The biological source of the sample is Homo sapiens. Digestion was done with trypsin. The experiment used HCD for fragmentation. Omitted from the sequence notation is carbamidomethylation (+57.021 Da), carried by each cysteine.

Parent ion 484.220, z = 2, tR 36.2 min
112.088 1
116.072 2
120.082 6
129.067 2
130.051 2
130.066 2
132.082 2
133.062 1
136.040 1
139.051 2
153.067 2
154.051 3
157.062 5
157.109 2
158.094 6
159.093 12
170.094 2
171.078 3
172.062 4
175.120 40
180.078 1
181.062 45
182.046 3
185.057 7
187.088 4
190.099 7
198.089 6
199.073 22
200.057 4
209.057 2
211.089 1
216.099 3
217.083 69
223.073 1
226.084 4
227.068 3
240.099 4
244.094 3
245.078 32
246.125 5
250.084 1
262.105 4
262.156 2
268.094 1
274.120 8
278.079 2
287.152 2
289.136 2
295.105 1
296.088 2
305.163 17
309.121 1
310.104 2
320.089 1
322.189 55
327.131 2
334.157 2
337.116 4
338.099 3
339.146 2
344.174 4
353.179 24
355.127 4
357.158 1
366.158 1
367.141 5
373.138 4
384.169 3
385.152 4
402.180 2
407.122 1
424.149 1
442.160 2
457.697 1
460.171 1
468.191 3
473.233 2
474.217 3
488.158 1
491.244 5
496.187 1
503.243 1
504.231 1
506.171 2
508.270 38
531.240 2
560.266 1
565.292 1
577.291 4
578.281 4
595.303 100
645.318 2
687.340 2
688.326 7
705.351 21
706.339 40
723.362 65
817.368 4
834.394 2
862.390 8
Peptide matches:
- DEQSWFR, probability 99%
Elemental formula: C43H58N12O14 | Share of listed intensity explained: 71% | Backbone bonds with an ion: 5 of 6 | Protein: Activin receptor type-1-like (ACVRL1, P37023) | Position in protein: 235-241 | Order not fixed by the main ion series: D1-E2
Matched peaks: immonium R-NH3 at 112.09, immonium F at 120.08, y(1)-H2O at 157.11, y(1)-NH3 at 158.09, immonium W at 159.09, y(1) at 175.12, QS-H2O internal at 198.09, QS internal at 216.10, a(2) at 217.08, b(2)-H2O at 227.07, b(2) at 245.08, SW-CO internal at 246.13, SW internal at 274.12, y(2)-NH3 at 305.16, y(2) at 322.19, WF internal at 334.16, y(5)-H2O(2+) at 353.18, b(3)-H2O at 355.13, b(3) at 373.14, QSW-H2O internal at 384.17, QSW internal at 402.18, b(4)-H2O at 442.16, b(4) at 460.17, y(3)-NH3 at 491.24, y(3) at 508.27, y(4)-H2O at 577.29, y(4)-NH3 at 578.28, y(4) at 595.30, y(5)-H2O at 705.35, y(5)-NH3 at 706.34, y(5) at 723.36, y(6)-H2O at 834.39